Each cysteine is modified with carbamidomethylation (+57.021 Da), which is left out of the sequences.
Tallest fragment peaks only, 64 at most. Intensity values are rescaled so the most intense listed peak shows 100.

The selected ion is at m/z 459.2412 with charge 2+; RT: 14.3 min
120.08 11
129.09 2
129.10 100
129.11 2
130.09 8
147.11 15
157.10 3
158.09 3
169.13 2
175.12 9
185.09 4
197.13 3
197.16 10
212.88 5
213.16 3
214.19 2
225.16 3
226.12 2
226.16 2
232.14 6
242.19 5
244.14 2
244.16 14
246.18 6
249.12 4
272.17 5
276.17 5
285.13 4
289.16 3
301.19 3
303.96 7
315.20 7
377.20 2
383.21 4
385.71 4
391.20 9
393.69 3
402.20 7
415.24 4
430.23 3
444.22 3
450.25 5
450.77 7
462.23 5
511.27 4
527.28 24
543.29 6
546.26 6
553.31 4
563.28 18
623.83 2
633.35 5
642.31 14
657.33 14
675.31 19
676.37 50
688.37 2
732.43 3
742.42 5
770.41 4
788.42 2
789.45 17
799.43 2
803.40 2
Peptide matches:
1. FKDPN[+0.9840]APK	firm
Molecular formula: C42H64N10O13
Intensity explained: 43%
Cleavages seen: 7 of 7
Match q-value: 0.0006
Precursor neutral mass: 916.468 Da
Residues the ladder does not order: none
Peak identities:
120.08 11 Imm-F
129.09 2 ?
129.10 100 y1-H2O
129.11 2 ?
130.09 8 y1-NH3
147.11 15 y1
157.10 3 ?
158.09 3 ?
169.13 2 ?
175.12 9 ?
185.09 4 ?
197.13 3 ?
197.16 10 ?
212.88 5 ?
213.16 3 ?
214.19 2 ?
225.16 3 ?
226.12 2 ?
226.16 2 y2-H2O
232.14 6 ?
242.19 5 ?
244.14 2 ?
244.16 14 y2
246.18 6 ?
249.12 4 ?
272.17 5 ?
276.17 5 b2
285.13 4 ?
289.16 3 ?
301.19 3 ?
303.96 7 ?
315.20 7 y3
377.20 2 y7-NH3(2+)
383.21 4 ?
385.71 4 y7(2+)
391.20 9 b3
393.69 3 ?
402.20 7 ?
415.24 4 ?
430.23 3 y4
444.22 3 ?
450.25 5 ?
450.77 7 ?
462.23 5 ?
511.27 4 ?
527.28 24 y5
543.29 6 ?
546.26 6 ?
553.31 4 ?
563.28 18 ?
623.83 2 ?
633.35 5 ?
642.31 14 y6
657.33 14 ?
675.31 19 ?
676.37 50 ?
688.37 2 ?
732.43 3 ?
742.42 5 ?
770.41 4 y7
788.42 2 ?
789.45 17 ?
799.43 2 ?
803.40 2 ?

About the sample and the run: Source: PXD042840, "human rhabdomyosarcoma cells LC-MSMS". The analysed material came from Homo sapiens. Recorded for this sample: strain: RD cell line; EV-A71 strain H; material: cells; medium: DMEM with 2% FBS; treatment: EV-A71 infection + Pien Tze Huang; dose: 20 µg/mL Pien Tze Huang; MOI 0.01; time: 24 h. The proteins were cleaved with trypsin. How were the spectra acquired? On Q Exactive HF, using HCD.